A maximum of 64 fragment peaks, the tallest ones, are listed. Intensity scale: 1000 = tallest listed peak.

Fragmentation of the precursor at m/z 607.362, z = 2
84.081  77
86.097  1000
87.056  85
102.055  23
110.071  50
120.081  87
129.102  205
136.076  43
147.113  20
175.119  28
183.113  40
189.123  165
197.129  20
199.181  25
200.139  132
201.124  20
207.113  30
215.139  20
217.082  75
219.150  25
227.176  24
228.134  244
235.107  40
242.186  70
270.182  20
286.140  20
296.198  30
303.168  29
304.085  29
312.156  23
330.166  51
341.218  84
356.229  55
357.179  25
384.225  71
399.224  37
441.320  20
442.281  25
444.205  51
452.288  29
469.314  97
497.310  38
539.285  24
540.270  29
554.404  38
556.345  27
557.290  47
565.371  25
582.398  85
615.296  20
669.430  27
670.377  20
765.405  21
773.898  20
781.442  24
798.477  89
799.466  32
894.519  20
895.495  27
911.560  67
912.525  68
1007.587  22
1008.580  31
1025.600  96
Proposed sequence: IKNILSELNLG - firm, 98%
Molecular formula: C54H96N14O17; Explained intensity: 72%; Cleavages seen: 8 of 10; Neutral mass: 1212.709 Da; Order taken from the database: I1-K2, L10-G11
Ions assigned:
84.081  77 <imm. K-17>
86.097  1000 <imm. L/I>
87.056  85 <imm. N>
102.055  23 <imm. E>
110.071  50 <?>
120.081  87 <?>
129.102  205 <?>
136.076  43 <?>
147.113  20 <?>
175.119  28 <?>
183.113  40 <int LS-18>
189.123  165 <y2>
197.129  20 <?>
199.181  25 <int IL-28>
200.139  132 <int NI-28>
201.124  20 <int LS>
207.113  30 <?>
215.139  20 <?>
217.082  75 <int SE>
219.150  25 <?>
227.176  24 <int IL>
228.134  244 <int NI>
235.107  40 <?>
242.186  70 <b2>
270.182  20 <?>
286.140  20 <y3-17>
296.198  30 <?>
303.168  29 <y3>
304.085  29 <?>
312.156  23 <int LSE-18>
330.166  51 <int LSE>
341.218  84 <int NIL>
356.229  55 <b3>
357.179  25 <int ELN>
384.225  71 <?>
399.224  37 <y4-17>
441.320  20 <a4>
442.281  25 <?>
444.205  51 <?>
452.288  29 <b4-17>
469.314  97 <b4>
497.310  38 <?>
539.285  24 <?>
540.270  29 <?>
554.404  38 <a5>
556.345  27 <?>
557.290  47 <?>
565.371  25 <b5-17>
582.398  85 <b5>
615.296  20 <y6-17>
669.430  27 <b6>
670.377  20 <?>
765.405  21 <?>
773.898  20 <?>
781.442  24 <b7-17>
798.477  89 <b7>
799.466  32 <?>
894.519  20 <?>
895.495  27 <?>
911.560  67 <b8>
912.525  68 <?>
1007.587  22 <b9-18>
1008.580  31 <b9-17>
1025.600  96 <b9>

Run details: Source species: Maribacter sp. MAR_2009_72. Sample conditions: strain: MAR_2009_72 (DSM 29384); material: cells; medium: HaHa_100V with 0.3 g/L casamino acids; treatment: galactose; dose: 2 g/L; time: harvest at OD600 0.25. The digest was prepared with trypsin. Instrument and fragmentation method: Q Exactive HF, HCD.